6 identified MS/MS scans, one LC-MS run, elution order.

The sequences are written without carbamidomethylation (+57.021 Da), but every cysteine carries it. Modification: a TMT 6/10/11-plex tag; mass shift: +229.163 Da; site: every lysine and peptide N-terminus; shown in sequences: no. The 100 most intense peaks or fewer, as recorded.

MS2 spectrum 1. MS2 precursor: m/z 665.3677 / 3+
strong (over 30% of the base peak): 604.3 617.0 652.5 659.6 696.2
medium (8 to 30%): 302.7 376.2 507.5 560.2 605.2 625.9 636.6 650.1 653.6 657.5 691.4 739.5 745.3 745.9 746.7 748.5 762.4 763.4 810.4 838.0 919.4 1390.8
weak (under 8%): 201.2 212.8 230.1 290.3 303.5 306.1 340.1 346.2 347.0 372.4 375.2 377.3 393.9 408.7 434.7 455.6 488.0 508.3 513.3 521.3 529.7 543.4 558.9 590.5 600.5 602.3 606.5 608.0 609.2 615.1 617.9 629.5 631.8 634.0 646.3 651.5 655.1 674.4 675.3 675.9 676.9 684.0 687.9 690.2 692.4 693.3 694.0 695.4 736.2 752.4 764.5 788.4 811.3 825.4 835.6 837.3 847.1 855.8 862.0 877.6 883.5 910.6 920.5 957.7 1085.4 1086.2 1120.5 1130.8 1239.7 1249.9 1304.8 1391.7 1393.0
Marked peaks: 376.2 y1 | 507.5 y2 | 604.3 y3 | 302.7 y3++ | 691.4 y4 | 762.4 y5 | 1085.4 b8 | 617.0 b9++ | 652.5 b10++ | 1390.8 b11 | 696.2 b11++ | 810.4 b13++ | 745.3 b5 or y5-NH3 | 659.6 prec-H2O+++ | 605.2 y3 isotope | 692.4 y4 isotope | 1391.7 b11 isotope
Interpretation: ISMLAPDQFASPMK
Match confidence: 99%
Calculated mass: 1993.0782 Da
Precursor mass error: +1.5 ppm
Organism: Homo sapiens
Neutral mass: 1993.081 Da
Termini: one end was not made by the enzyme

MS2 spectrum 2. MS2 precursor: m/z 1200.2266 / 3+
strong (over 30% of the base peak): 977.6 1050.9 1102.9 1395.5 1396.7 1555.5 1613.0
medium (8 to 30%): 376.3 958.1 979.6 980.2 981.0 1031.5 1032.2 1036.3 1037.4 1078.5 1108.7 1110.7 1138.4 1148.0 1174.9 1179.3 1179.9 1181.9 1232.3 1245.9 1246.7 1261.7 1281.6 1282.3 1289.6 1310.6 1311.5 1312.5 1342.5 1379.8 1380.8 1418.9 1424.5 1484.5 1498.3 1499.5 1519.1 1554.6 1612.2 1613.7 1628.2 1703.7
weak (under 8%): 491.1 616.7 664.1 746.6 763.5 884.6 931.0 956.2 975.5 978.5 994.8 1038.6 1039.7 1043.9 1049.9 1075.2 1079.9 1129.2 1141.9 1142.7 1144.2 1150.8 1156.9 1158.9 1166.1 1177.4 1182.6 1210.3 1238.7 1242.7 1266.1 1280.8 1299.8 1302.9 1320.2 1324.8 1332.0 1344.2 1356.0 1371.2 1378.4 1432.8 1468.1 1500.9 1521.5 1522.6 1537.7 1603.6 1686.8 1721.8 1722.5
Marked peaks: 376.3 y1 | 977.6 y6 | 1108.7 y7 | 1324.8 y9 | 1395.5 y10 | 1031.5 y16++ | 1075.2 y17++ | 1174.9 y19++ | 1310.6 y22++ | 1418.9 y24++ | 1468.1 y25++ | 1519.1 y26++ | 1628.2 y28++ | 763.5 b5 | 979.6 b7 | 1078.5 b8 | 1537.7 b13 | 1721.8 b15 | 1102.9 b19++ | 1138.4 b20++ | 1181.9 b21++ | 1245.9 b22++ | 1311.5 b23++ | 1424.5 b25++ | 1498.3 b26++ | 1554.6 b27++ | 1612.2 b28++ | 1432.8 b12-H2O | 978.5 y6 isotope | 1396.7 y10 isotope
Interpretation: DSMTVSEVTASISSPSEEDASEMPEFLDK and a sodium ion in place of a proton (+21.982 Da), position not fixed by the fragments
Match confidence: 90%
Organism: Homo sapiens
Neutral mass: 3597.658 Da

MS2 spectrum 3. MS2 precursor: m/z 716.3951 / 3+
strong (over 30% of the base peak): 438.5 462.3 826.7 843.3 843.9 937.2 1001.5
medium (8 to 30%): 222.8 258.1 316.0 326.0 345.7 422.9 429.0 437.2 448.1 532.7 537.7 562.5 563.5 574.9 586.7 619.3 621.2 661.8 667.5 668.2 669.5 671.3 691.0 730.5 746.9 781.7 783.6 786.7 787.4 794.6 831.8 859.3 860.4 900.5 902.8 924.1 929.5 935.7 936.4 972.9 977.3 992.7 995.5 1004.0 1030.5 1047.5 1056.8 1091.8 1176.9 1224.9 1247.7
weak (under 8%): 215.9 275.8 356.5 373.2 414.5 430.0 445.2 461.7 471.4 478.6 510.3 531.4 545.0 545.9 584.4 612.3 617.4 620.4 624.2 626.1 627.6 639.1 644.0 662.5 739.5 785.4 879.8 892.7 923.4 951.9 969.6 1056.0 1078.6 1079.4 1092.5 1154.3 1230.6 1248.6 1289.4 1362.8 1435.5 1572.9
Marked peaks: 462.3 y3 | 785.4 y6 | 900.5 y7 | 1224.9 y11 | 471.4 b2 | 584.4 b3 | 826.7 b5 | 1091.8 b8 | 574.9 b9++ | 1247.7 b10 | 1362.8 b11 | 730.5 b12++ | 1572.9 b13 | 787.4 b13++ | 843.3 b14++ | 1001.5 b16++ | 258.1 y2-H2O | 445.2 y3-NH3 | 671.3 y5-NH3 | 1248.6 b10 isotope
Interpretation: QLLQNPPAGVDPIIWEQ
Match confidence: 99%
Calculated mass: 2146.1625 Da
Precursor mass error: +0.4 ppm
Organism: Homo sapiens
Neutral mass: 2146.163 Da
Termini: one end was not made by the enzyme

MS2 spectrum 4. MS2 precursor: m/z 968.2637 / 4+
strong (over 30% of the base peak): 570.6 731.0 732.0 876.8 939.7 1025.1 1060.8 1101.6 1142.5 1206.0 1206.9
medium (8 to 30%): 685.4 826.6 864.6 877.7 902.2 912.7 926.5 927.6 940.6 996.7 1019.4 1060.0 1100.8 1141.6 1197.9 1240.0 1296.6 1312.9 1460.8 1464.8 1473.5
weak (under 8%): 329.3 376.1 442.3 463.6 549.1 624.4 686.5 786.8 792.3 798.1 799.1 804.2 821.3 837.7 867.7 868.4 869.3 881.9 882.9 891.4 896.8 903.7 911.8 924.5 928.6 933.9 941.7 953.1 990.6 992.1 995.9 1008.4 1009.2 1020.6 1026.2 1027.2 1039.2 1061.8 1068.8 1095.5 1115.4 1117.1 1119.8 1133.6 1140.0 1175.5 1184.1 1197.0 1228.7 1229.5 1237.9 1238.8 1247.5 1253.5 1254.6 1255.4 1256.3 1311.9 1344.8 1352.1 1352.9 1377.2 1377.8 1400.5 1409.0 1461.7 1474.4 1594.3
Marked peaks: 685.4 y4 | 926.5 y7 | 1464.8 y12 | 939.7 y15++ | 1060.0 y18++ | 1141.6 y19++ | 1206.0 y20++ | 329.3 b1 | 442.3 b2 | 570.6 b3 | 990.6 b7 | 1460.8 b11 | 731.0 b11++ | 876.8 b13++ | 1100.8 b8-H2O | 1101.6 b8-NH3 | 686.5 y4 isotope | 1461.7 b11 isotope
Interpretation: VLQPPPEQENVQYAGLDFEAILLQPGSPPDK and a sodium ion in place of a proton (+21.982 Da), position not fixed by the fragments
Match confidence: 90%
Organism: Homo sapiens
Neutral mass: 3869.026 Da

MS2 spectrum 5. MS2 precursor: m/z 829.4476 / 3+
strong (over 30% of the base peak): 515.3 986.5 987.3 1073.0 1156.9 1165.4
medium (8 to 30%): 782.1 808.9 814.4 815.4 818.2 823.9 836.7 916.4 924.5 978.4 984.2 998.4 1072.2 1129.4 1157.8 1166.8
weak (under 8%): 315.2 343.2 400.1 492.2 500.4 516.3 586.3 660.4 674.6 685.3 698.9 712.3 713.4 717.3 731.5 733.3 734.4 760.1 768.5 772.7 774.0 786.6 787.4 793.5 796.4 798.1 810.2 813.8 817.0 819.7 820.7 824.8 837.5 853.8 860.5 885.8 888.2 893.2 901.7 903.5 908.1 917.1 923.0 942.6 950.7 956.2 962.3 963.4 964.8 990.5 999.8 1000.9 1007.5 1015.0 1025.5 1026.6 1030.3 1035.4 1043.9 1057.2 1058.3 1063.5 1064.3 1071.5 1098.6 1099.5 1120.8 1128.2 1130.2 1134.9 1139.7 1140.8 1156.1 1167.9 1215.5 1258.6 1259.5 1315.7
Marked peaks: 492.2 y4 | 712.3 y6 | 924.5 y8 | 1025.5 y9 | 1139.7 y10 | 986.5 y18++ | 1073.0 y20++ | 515.3 b3 | 586.3 b4 | 685.3 b5 | 782.1 b13++ | 916.4 b16++ | 998.4 b17++ | 1156.9 b20++ | 823.9 prec-H2O+++ | 516.3 b3 isotope | 1026.6 y9 isotope
Interpretation: LGDAVEQGVINNTVLGYFIGR, carrying a sodium ion in place of a proton (+21.982 Da) at an undetermined site
Match confidence: 90%
Organism: Homo sapiens
Neutral mass: 2485.321 Da

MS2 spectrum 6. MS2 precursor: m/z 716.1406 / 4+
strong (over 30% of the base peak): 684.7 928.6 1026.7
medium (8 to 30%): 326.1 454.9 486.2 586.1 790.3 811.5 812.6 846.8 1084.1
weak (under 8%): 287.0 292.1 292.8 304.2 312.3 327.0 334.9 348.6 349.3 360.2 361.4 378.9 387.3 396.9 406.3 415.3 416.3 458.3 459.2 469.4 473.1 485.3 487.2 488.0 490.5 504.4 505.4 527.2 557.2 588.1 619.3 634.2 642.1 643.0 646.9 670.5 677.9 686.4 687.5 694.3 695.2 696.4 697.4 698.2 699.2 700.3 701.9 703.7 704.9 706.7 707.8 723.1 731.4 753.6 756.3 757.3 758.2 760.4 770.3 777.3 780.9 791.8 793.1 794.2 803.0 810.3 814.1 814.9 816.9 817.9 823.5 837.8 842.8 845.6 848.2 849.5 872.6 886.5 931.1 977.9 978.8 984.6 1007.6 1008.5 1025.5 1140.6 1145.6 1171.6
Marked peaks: 790.3 y14++ | 846.8 y15++ | 977.9 y17++ | 684.7 y18+++ | 1084.1 y19++ | 793.1 y21+++ | 415.3 b2 | 486.2 b3 | 292.1 b4++ | 696.4 b5 | 811.5 b6 | 406.3 b6++ | 454.9 b7++ | 504.4 b8++ | 586.1 b9++ | 458.3 a3 | 416.3 b2 isotope | 487.2 b3 isotope | 697.4 b5 isotope | 812.6 b6 isotope
Interpretation: GQAPLDPVYLPAALELLDAPEHFR
Match confidence: 90%
Calculated mass: 2860.5326 Da
Precursor mass error: +0.2 ppm
Organism: Homo sapiens
Neutral mass: 2860.533 Da
Termini: one end was not made by the enzyme

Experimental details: The sample was sourced from Homo sapiens. The study evaluates how the choice of heating temperatures affects the sensitivity of the proteome integral solubility alteration (PISA) thermal shift assay. Human cell line lysate was treated with a ligand (here 10 mM NAD) or control, heated at selected temperatures (52 and 54 °C), and the soluble fractions were compared by TMT-based quantitative proteomics. The sample: material: cell line lysate. The proteins had been digested by trypsin. Tandem mass spectra were obtained on Orbitrap Fusion by means of CID fragmentation. Fragment masses are of low resolution, good to about 0.5 m/z.